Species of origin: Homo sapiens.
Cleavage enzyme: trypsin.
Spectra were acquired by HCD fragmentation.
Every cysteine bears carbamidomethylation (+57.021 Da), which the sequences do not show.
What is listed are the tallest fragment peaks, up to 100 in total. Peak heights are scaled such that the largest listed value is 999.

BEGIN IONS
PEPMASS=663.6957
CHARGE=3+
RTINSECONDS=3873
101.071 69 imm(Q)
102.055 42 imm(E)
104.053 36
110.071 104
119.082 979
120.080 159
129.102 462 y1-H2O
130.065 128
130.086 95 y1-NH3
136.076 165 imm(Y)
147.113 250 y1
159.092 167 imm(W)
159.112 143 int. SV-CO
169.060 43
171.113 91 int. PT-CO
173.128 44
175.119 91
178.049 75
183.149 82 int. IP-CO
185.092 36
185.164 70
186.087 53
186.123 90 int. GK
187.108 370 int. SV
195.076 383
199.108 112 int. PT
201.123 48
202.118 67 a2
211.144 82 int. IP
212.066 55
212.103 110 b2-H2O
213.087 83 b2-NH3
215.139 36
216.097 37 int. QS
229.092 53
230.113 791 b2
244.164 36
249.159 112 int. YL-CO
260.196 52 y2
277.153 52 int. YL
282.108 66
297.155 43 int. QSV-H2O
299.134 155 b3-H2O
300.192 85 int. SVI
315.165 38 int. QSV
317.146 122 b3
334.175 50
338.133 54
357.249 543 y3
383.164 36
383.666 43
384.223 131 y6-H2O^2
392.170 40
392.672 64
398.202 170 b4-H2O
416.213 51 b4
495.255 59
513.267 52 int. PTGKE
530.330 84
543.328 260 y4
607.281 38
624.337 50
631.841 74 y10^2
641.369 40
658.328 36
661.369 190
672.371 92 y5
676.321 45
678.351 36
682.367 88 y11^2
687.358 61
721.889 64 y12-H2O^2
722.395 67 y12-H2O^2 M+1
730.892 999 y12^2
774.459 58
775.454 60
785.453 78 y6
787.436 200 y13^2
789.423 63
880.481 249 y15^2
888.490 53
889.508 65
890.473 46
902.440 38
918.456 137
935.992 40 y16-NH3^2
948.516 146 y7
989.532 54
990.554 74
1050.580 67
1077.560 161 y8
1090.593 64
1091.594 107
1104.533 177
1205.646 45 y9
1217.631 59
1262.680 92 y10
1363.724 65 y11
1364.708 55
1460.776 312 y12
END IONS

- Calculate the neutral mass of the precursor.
  Take the m/z, subtract 1.00728, multiply what remains by 3, and you get 1988.065 Da.

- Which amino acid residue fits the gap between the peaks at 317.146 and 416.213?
  The gap comes to 99.067. The residue that fits is valine (V), residue mass 99.068.

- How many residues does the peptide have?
  17 amino acid residues.

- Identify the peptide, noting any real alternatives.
  TQSVIPTGKEYLEWPLK [99%]
Looks chimeric with: NNKDSHSLTTNIMEILR [z=3] - y1 175.119, b2 229.092, y4 530.330, y5 661.369, y7 888.490, y9 1090.593